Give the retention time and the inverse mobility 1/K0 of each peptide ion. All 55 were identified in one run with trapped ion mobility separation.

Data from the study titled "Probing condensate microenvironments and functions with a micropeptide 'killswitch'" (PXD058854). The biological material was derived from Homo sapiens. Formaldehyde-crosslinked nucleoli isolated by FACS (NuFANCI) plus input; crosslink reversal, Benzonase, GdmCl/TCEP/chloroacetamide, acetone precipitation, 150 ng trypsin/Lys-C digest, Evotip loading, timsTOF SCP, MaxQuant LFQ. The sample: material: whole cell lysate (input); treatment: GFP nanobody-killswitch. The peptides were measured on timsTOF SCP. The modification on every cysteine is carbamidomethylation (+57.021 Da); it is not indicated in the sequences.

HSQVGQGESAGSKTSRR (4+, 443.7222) RT 10.2 min; 1/K0 = 0.741
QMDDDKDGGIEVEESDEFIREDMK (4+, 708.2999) RT 36.3 min; 1/K0 = 0.965
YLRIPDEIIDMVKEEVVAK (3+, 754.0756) RT 58.7 min; 1/K0 = 1.006
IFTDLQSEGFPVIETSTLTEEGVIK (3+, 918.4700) RT 56.9 min; 1/K0 = 1.127
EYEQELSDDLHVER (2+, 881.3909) RT 29.9 min; 1/K0 = 1.109
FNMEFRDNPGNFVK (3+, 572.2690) RT 36.7 min; 1/K0 = 0.820
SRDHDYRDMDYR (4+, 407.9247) RT 13.1 min; 1/K0 = 0.725
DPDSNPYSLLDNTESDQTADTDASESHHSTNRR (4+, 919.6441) RT 29.6 min; 1/K0 = 1.030
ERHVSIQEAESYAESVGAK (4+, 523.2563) RT 32.1 min; 1/K0 = 0.817
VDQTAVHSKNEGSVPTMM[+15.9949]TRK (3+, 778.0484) RT 36.6 min; 1/K0 = 1.036
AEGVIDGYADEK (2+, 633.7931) RT 21.5 min; 1/K0 = 0.948
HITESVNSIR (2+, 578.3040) RT 16.2 min; 1/K0 = 0.899
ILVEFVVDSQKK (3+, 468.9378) RT 37.6 min; 1/K0 = 0.763
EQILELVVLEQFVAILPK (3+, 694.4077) RT 64.9 min; 1/K0 = 0.996
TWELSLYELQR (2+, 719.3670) RT 47.8 min; 1/K0 = 0.999
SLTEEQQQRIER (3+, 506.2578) RT 14.4 min; 1/K0 = 0.789
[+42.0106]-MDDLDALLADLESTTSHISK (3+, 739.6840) RT 64.2 min; 1/K0 = 0.983
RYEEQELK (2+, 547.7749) RT 12.1 min; 1/K0 = 0.900
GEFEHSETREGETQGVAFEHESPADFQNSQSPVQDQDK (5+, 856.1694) RT 28.8 min; 1/K0 = 1.006
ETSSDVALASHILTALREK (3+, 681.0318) RT 47.4 min; 1/K0 = 0.947
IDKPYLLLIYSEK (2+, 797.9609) RT 45.1 min; 1/K0 = 1.078
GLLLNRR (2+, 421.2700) RT 18.2 min; 1/K0 = 0.799
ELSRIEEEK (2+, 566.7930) RT 13.5 min; 1/K0 = 0.897
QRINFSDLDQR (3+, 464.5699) RT 26.7 min; 1/K0 = 0.751
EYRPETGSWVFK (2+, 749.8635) RT 32.5 min; 1/K0 = 0.999
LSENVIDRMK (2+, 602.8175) RT 23.8 min; 1/K0 = 0.944
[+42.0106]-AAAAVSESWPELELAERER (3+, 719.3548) RT 48.8 min; 1/K0 = 0.957
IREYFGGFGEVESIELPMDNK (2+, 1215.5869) RT 49.7 min; 1/K0 = 1.270
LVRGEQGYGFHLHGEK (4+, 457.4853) RT 19.3 min; 1/K0 = 0.784
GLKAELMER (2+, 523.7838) RT 21.4 min; 1/K0 = 0.889
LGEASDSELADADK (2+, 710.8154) RT 19.9 min; 1/K0 = 0.973
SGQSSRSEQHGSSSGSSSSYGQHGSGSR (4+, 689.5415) RT 10.3 min; 1/K0 = 0.958
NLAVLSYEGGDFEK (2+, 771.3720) RT 37.6 min; 1/K0 = 1.022
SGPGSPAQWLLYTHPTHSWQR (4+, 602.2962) RT 40.9 min; 1/K0 = 0.860
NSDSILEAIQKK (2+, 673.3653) RT 31.7 min; 1/K0 = 1.006
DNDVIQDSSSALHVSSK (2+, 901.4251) RT 28.2 min; 1/K0 = 1.103
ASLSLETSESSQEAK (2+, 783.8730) RT 21.9 min; 1/K0 = 1.040
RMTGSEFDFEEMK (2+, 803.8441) RT 32.7 min; 1/K0 = 1.052
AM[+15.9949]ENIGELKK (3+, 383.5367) RT 19.1 min; 1/K0 = 0.679
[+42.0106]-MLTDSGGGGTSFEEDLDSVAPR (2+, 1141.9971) RT 51.8 min; 1/K0 = 1.281
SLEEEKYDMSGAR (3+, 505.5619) RT 18.3 min; 1/K0 = 0.813
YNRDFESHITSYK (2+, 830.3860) RT 20.7 min; 1/K0 = 1.055
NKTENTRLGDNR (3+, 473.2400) RT 10.6 min; 1/K0 = 0.759
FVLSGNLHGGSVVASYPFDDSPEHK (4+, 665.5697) RT 40.8 min; 1/K0 = 0.959
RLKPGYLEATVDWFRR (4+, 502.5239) RT 40.6 min; 1/K0 = 0.832
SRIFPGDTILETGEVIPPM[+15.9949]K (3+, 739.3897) RT 44.2 min; 1/K0 = 0.988
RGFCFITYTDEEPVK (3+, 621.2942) RT 38.8 min; 1/K0 = 0.872
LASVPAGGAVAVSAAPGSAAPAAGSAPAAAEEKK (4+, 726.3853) RT 30.4 min; 1/K0 = 1.066
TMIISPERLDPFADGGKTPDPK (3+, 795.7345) RT 42.7 min; 1/K0 = 1.058
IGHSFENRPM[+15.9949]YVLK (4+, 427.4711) RT 27.3 min; 1/K0 = 0.751
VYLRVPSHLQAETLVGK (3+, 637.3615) RT 36.2 min; 1/K0 = 0.881
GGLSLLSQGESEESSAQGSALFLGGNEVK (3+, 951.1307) RT 49.1 min; 1/K0 = 1.195
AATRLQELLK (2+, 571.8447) RT 29.4 min; 1/K0 = 0.932
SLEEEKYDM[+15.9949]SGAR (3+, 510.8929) RT 18.3 min; 1/K0 = 0.801
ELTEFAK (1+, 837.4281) RT 36.6 min; 1/K0 = 1.061